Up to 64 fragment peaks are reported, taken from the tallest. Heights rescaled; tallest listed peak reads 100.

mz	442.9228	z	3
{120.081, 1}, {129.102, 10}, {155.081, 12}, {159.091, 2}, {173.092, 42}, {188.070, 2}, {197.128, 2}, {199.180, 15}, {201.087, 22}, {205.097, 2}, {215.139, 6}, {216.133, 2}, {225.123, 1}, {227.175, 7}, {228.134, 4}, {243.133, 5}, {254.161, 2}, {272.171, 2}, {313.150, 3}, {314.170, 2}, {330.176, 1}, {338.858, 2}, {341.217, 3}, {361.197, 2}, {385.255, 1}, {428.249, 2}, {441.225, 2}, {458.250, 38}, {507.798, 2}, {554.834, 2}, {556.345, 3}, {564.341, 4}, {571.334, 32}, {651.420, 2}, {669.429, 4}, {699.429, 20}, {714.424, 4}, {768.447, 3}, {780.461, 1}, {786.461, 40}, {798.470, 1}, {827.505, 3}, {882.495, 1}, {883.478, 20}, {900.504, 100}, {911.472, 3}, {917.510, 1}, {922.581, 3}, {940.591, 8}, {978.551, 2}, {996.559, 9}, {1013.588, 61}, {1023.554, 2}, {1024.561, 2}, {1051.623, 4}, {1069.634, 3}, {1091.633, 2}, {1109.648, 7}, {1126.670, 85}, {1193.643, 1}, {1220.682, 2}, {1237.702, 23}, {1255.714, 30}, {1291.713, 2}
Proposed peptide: AELLNSKLPRW
Estimated probability: 99%
Mods: none; Elemental formula: C61H99N17O16; Theoretical neutral mass: 1325.7456 Da; Share of listed intensity explained: 86%; Cleavages seen: 10 of 10; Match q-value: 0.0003; Protein: BAR/IMD domain-containing adapter protein 2-like 1 (BAIAP2L1, Q9UHR4); Protein positions: 215-225; Order taken from the database: none
Assignments: 159.091 immonium W; 173.092 a2; 199.180 int. LL-28; 201.087 b2; 205.097 y1; 215.139 int. EL-28; 216.133 int. SK; 225.123 int. EL-18; 227.175 int. LL; 228.134 int. LN; 243.133 int. EL; 254.161 int. PR; 314.170 b3; 330.176 int. NSK; 341.217 int. LLN; 361.197 y2; 428.249 int. LLNS; 441.225 y3-17; 458.250 y3; 554.834 y9-18^2+; 571.334 y4; 699.429 y5; 768.447 y6-18; 786.461 y6; 882.495 y7-18; 883.478 y7-17; 900.504 y7; 996.559 y8-17; 1013.588 y8; 1109.648 y9-17; 1126.670 y9; 1237.702 y10-18; 1255.714 y10

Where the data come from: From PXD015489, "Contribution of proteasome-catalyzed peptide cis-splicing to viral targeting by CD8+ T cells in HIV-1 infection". Derived from Homo sapiens. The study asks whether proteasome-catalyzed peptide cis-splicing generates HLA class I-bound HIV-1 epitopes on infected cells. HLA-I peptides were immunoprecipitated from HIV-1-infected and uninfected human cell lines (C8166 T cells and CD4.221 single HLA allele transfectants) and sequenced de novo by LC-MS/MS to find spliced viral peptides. The sample: strain: C8166; material: T cell line cells; treatment: uninfected; extract: HLA class I-bound peptides (W6/32 immunoprecipitation). No protease digestion was performed before the peptides were measured. The spectra were recorded on Orbitrap Fusion Lumos.